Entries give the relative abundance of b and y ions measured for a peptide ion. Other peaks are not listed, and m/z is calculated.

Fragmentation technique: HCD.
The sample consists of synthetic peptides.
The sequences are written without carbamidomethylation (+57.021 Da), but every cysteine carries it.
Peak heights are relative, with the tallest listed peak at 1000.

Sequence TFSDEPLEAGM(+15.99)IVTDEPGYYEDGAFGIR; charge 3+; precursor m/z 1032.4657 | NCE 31
mass=620.352;height=1000 (y6+),
mass=1027.484;height=854 (y9+),
mass=672.815;height=667 (y12++),
mass=735.378;height=661 (y7+),
mass=1344.622;height=644 (y12+),
mass=249.123;height=460 (b2+),
mass=345.224;height=423 (y3+),
mass=175.119;height=411 (y1+),
mass=990.441;height=305 (b9+),
mass=1689.739;height=303 (y15+),
mass=288.203;height=281 (y2+),
mass=864.421;height=273 (y8+),
mass=451.182;height=186 (b4+),
mass=492.293;height=170 (y4+),
mass=1323.107;height=150 (y24++),
mass=1588.691;height=148 (y14+),
mass=1247.569;height=139 (y11+),
mass=1307.582;height=129 (b12+),
mass=1406.651;height=125 (b13+),
mass=1751.768;height=119 (b16+),
mass=919.404;height=119 (b8+),
mass=1473.664;height=118 (y13+),
mass=336.155;height=80 (b3+),
mass=1047.463;height=66 (b10+),
mass=1088.996;height=65 (y20++),
mass=1190.548;height=34 (y10+)

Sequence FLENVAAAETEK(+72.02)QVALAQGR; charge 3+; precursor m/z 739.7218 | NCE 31
mass=615.357;height=1000 (y6+),
mass=544.320;height=562 (y5+),
mass=431.236;height=538 (y4+),
mass=714.426;height=488 (y7+),
mass=842.484;height=315 (y8+),
mass=261.160;height=238 (b2+),
mass=360.199;height=235 (y3+),
mass=175.119;height=185 (y1+),
mass=232.140;height=180 (y2+),
mass=603.314;height=141 (b5+),
mass=1042.600;height=132 (y9+),
mass=688.341;height=102 (b12++),
mass=504.245;height=101 (b4+),
mass=674.351;height=97 (b6+),
mass=390.202;height=77 (b3+),
mass=745.388;height=69 (b7+),
mass=1272.691;height=42 (y11+),
mass=945.468;height=42 (b9+),
mass=1171.643;height=40 (y10+),
mass=816.425;height=38 (b8+),
mass=1175.558;height=33 (b11+),
mass=701.370;height=33 (y12++),
mass=521.804;height=32 (y9++),
mass=636.849;height=17 (y11++),
mass=586.325;height=17 (y10++),
mass=1035.545;height=16 (y19++),
mass=1503.733;height=16 (b13+),
mass=752.370;height=12 (b13++),
mass=772.407;height=8 (y14++),
mass=421.746;height=5 (y8++),
mass=357.716;height=3 (y7++),
mass=1401.733;height=2 (y12+),
mass=837.423;height=2 (b15++)

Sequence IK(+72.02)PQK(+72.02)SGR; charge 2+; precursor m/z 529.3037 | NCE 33
mass=744.400;height=1000 (y6+),
mass=372.704;height=230 (y6++),
mass=314.207;height=120 (b2+),
mass=472.762;height=59 (y7++),
mass=519.289;height=40 (y4+),
mass=647.347;height=38 (y5+),
mass=319.172;height=19 (y3+),
mass=175.119;height=12 (y1+),
mass=944.516;height=11 (y7+),
mass=324.177;height=5 (y5++),
mass=232.140;height=4 (y2+)

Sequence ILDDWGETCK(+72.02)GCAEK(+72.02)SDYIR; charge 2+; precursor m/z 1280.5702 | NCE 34
mass=451.266;height=1000 (y3+),
mass=653.325;height=856 (y5+),
mass=853.441;height=622 (y6+),
mass=175.119;height=585 (y1+),
mass=1053.521;height=584 (y8+),
mass=982.484;height=480 (y7+),
mass=1270.573;height=452 (y10+),
mass=457.229;height=286 (b4+),
mass=227.175;height=254 (b2+),
mass=566.293;height=242 (y4+),
mass=288.203;height=159 (y2+),
mass=342.202;height=129 (b3+),
mass=643.309;height=101 (b5+),
mass=930.420;height=88 (b8+),
mass=700.330;height=55 (b6+)

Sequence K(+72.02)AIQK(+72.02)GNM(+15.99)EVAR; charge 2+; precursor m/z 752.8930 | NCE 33
mass=272.160;height=1000 (b2+),
mass=792.367;height=814 (y7+),
mass=385.245;height=774 (b3+),
mass=992.483;height=654 (y8+),
mass=1120.542;height=621 (y9+),
mass=1233.626;height=444 (y10+),
mass=246.156;height=202 (y2+),
mass=175.119;height=167 (y1+),
mass=1304.663;height=160 (y11+),
mass=513.303;height=132 (b4+),
mass=735.345;height=98 (y6+),
mass=345.224;height=86 (y3+),
mass=474.267;height=79 (y4+),
mass=621.302;height=77 (y5+),
mass=713.419;height=76 (b5+),
mass=496.745;height=51 (y8++),
mass=560.774;height=47 (y9++),
mass=617.316;height=39 (y10++)

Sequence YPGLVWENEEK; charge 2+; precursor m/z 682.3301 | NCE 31
mass=600.798;height=1000 (y10++),
mass=834.363;height=864 (y6+),
mass=933.431;height=840 (y7+),
mass=1103.537;height=709 (y9+),
mass=147.113;height=482 (y1+),
mass=318.145;height=396 (b3+),
mass=648.284;height=343 (y5+),
mass=519.241;height=324 (y4+),
mass=1200.589;height=284 (y10+),
mass=261.123;height=280 (b2+),
mass=431.229;height=275 (b4+),
mass=276.155;height=241 (y2+),
mass=1046.515;height=174 (y8+),
mass=530.297;height=163 (b5+),
mass=1088.505;height=121 (b9+),
mass=405.198;height=119 (y3+),
mass=716.377;height=35 (b6+),
mass=845.419;height=23 (b7+),
mass=1217.547;height=21 (b10+),
mass=417.685;height=16 (y6++)

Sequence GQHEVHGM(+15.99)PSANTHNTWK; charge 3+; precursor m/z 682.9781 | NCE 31
mass=1155.554;height=1000 (y10+),
mass=147.113;height=753 (y1+),
mass=186.087;height=743 (b2+),
mass=631.273;height=733 (b12++),
mass=971.469;height=655 (y8+),
mass=446.690;height=630 (b8++),
mass=748.839;height=556 (y13++),
mass=373.172;height=485 (b7++),
mass=750.326;height=435 (b14++),
mass=333.192;height=399 (y2+),
mass=892.373;height=330 (b8+),
mass=162.077;height=290 (b3++),
mass=786.389;height=254 (y6+),
mass=900.432;height=195 (y7+),
mass=688.316;height=180 (b6+),
mass=745.338;height=166 (b7+),
mass=434.240;height=148 (y3+),
mass=862.894;height=147 (y15++),
mass=857.871;height=140 (b16++),
mass=1058.501;height=112 (y9+),
mass=931.424;height=88 (y16++),
mass=685.342;height=60 (y5+),
mass=807.347;height=60 (b15++),
mass=551.257;height=39 (b5+),
mass=798.373;height=36 (y14++)

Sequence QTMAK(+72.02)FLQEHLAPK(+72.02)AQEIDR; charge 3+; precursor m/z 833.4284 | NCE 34
mass=1028.537;height=1000 (y8+),
mass=1099.574;height=667 (y9+),
mass=175.119;height=361 (y1+),
mass=1212.658;height=288 (y10+),
mass=1349.717;height=132 (y11+),
mass=230.114;height=131 (b2+),
mass=731.368;height=128 (y6+),
mass=514.772;height=124 (y8++),
mass=933.989;height=121 (y15++),
mass=860.455;height=92 (y14++),
mass=1478.760;height=76 (y12+),
mass=1034.047;height=65 (y16++),
mass=403.230;height=62 (y3+),
mass=931.484;height=57 (y7+),
mass=361.154;height=53 (b3+),
mass=202.119;height=48 (y3++),
mass=432.191;height=48 (b4+),
mass=660.331;height=48 (y5+),
mass=532.273;height=47 (y4+),
mass=1606.818;height=45 (y13+),
mass=675.362;height=41 (y11++),
mass=1135.086;height=37 (y18++),
mass=1069.566;height=36 (y17++),
mass=803.913;height=32 (y13++),
mass=290.146;height=29 (y2+),
mass=739.884;height=21 (y12++)

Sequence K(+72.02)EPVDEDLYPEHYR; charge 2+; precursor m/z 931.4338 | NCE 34
mass=701.337;height=1000 (y5+),
mass=1532.702;height=560 (y12+),
mass=1336.580;height=529 (y10+),
mass=175.119;height=477 (y1+),
mass=977.484;height=441 (y7+),
mass=864.400;height=399 (y6+),
mass=330.166;height=389 (b2+),
mass=1092.511;height=366 (y8+),
mass=766.854;height=262 (y12++),
mass=475.241;height=246 (y3+),
mass=1221.553;height=244 (y9+),
mass=641.314;height=125 (b5+),
mass=1435.649;height=125 (y11+),
mass=338.182;height=95 (y2+),
mass=443.195;height=89 (b7++)

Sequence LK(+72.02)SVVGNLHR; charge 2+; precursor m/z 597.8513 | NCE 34
mass=881.495;height=1000 (y8+),
mass=695.395;height=286 (y6+),
mass=596.326;height=270 (y5+),
mass=314.207;height=221 (b2+),
mass=794.463;height=163 (y7+),
mass=175.119;height=140 (y1+),
mass=401.239;height=111 (b3+),
mass=541.309;height=68 (y9++),
mass=1081.611;height=55 (y9+),
mass=312.178;height=55 (y2+),
mass=425.262;height=22 (y3+),
mass=539.305;height=21 (y4+),
mass=500.308;height=16 (b4+)

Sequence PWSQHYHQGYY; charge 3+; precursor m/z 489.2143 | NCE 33
mass=182.081;height=1000 (y1+),
mass=284.139;height=501 (b2+),
mass=561.249;height=425 (b9++),
mass=468.709;height=385 (b7++),
mass=799.352;height=273 (b6+),
mass=532.738;height=250 (b8++),
mass=936.411;height=192 (b7+),
mass=636.289;height=173 (b5+),
mass=345.145;height=106 (y2+),
mass=499.230;height=100 (b4+),
mass=484.206;height=98 (y7++),
mass=371.171;height=94 (b3+),
mass=967.406;height=76 (y7+),
mass=667.283;height=58 (y5+),
mass=318.648;height=57 (b5++),
mass=830.347;height=29 (y6+),
mass=400.180;height=26 (b6++),
mass=530.225;height=23 (y4+),
mass=591.752;height=20 (y9++),
mass=642.781;height=16 (b10++)